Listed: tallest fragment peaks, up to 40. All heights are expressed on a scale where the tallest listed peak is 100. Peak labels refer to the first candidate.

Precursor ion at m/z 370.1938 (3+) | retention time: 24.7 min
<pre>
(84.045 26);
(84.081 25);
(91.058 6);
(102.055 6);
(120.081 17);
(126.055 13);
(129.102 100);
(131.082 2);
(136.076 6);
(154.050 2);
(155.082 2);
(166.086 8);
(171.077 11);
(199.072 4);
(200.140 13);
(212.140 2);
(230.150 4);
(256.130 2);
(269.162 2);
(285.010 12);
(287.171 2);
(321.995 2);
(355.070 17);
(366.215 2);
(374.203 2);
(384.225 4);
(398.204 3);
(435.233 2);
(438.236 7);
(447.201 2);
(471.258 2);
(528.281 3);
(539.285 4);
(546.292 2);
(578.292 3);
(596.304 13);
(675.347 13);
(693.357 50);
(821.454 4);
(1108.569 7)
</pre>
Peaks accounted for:
y(1) +F	166.086
y(4) +KSG	438.236
y(5) +T	539.285
y(6) +G	596.304
y(7) +P	693.357
y(8) +K	821.454
y(6)-H2O	578.292
y(7)-H2O	675.347
b(2)-H2O	199.072
b(4)-H2O	398.204
a(1)	102.055
prec	1108.569
internal PGT	256.130
internal SAK-H2O	269.162
internal SAK	287.171
internal GTKS	374.203
internal SAKP	384.225
internal PGTKS	471.258
internal PGTKSG	528.281
imm E-H2O	84.045
imm K-NH3	84.081
imm F	120.081
Ranking:
- ESAKPGTKSGF 99%
Modified residues: none | Precursor mass error: +3.2 ppm | Share of listed intensity explained: 51% | Backbone bonds with an ion: 6 of 10 | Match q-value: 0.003 | Protein: Nuclear pore complex protein Nup153 (NUP153, P49790) | Residues: 875-885 | Species: Homo sapiens | Order taken from the database: E1-A3, K8-G10

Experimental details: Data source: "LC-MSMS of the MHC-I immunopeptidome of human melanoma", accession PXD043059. The sample comes from Homo sapiens. Sample conditions: extract: MHC class I immunoprecipitated peptides. Sample preparation did not include digestion with a protease. Analysis was carried out on orbitrap.